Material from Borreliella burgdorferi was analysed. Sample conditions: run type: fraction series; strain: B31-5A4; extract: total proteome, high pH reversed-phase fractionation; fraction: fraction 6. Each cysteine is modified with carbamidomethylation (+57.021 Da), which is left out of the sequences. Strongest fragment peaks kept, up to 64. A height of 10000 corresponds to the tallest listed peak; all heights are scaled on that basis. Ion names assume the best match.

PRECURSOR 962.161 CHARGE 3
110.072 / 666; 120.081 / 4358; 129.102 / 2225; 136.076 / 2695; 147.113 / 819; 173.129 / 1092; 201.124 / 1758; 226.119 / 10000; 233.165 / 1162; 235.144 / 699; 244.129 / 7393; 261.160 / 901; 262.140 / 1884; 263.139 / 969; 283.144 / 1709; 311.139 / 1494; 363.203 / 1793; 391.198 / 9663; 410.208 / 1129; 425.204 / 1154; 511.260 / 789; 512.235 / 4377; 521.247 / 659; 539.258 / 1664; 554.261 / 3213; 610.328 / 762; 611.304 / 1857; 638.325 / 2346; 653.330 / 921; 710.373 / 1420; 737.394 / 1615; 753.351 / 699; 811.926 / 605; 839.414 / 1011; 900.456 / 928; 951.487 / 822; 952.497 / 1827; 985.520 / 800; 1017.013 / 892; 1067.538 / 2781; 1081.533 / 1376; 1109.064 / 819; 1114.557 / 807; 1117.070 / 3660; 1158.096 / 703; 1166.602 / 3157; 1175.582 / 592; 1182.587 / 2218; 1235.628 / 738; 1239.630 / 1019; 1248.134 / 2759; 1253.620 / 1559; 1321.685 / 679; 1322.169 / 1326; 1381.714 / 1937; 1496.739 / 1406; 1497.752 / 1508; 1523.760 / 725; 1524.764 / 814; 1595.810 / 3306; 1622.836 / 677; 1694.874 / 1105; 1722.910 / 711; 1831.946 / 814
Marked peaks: 147.113: y_1+ +K | 262.140: y_2+ +D | 425.204: y_3+ +Y | 512.235: y_4+ +S | 611.304: y_5+ +V | 710.373: y_6+ +V | 839.414: y_7+ +E | 952.497: y_8+ +L | 1081.533: y_9+ +E | 1182.587: y_10+ +T | 1253.620: y_11+ +A | 1381.714: y_12+ +K | 1496.739: y_13+ +D | 1595.810: y_14+ +V | 1694.874: y_15+ +V | 1831.946: y_16+ +H | 1017.013: y_18++ +NS | 1067.538: y_19++ +T | 1117.070: y_20++ +V | 1166.602: y_21++ +V | 1248.134: y_22++ +Y | 1321.685: y_23++ +F | 129.102: y_1-H2O+ | 244.129: y_2-H2O+ | 1235.628: y_11-H2O+ | 951.487: y_17-NH3++ | 1158.096: y_21-NH3++ | 1239.630: y_22-NH3++ | 173.129: int(VT-CO) | 201.124: int(VT) | 233.165: int(LF-CO) | 235.144: int(YV-CO) | 261.160: int(LF) | 263.139: int(YV) | 283.144: int(FY-CO) | 311.139: int(FY) | 410.208: int(FYV) | 110.072: imm. H | 120.081: imm. F | 136.076: imm. Y | 1322.169: y_23++ isotope | 1497.752: y_13+ isotope
Candidate: (+42.01)-SLFYVVTNSHVVDKATELEVVSYDK, probability 99%
PTMs: acetylation on the N-terminus
Elemental formula: C131H202N30O43
Monoisotopic mass: 2883.4542 Da
Cleavages seen: 22 of 24
Measured neutral mass: 2883.461 Da